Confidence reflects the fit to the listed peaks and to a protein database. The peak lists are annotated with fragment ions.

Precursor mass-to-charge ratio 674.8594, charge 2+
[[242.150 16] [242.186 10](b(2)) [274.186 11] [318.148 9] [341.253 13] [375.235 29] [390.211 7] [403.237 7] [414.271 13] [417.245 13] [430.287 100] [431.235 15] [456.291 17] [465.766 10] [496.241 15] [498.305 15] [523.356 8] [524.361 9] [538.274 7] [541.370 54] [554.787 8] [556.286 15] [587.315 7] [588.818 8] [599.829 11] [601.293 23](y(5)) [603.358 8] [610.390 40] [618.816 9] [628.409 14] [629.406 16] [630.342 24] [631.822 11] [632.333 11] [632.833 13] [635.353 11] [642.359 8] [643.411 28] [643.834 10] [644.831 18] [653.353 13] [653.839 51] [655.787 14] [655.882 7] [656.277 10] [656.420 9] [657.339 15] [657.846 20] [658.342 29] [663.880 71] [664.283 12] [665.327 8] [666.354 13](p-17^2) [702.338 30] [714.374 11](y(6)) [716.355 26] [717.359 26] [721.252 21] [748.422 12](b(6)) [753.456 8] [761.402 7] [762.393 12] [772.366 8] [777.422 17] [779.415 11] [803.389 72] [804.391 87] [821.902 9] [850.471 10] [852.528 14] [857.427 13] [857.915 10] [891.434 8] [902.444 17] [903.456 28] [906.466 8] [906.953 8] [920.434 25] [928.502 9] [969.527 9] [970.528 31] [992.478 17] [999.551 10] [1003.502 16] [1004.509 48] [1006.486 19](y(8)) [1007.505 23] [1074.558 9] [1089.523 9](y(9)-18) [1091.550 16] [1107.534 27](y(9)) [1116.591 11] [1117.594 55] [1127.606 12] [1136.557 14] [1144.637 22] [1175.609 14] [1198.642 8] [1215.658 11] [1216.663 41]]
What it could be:
  LKTYELPEAQ(deam)R - very weak, 30%
  something unlisted - moderate, 70%
Neutral mass: 1347.704 Da

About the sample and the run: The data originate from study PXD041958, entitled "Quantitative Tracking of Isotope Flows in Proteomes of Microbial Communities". Experimental condition: organism: acid mine drainage microbial community; material: biofilm; time: time point 0; setting: laboratory bioreactor, 40 °C, aerobic. Enzyme: trypsin. Instrument = LTQ Orbitrap Velos; fragmentation = CID.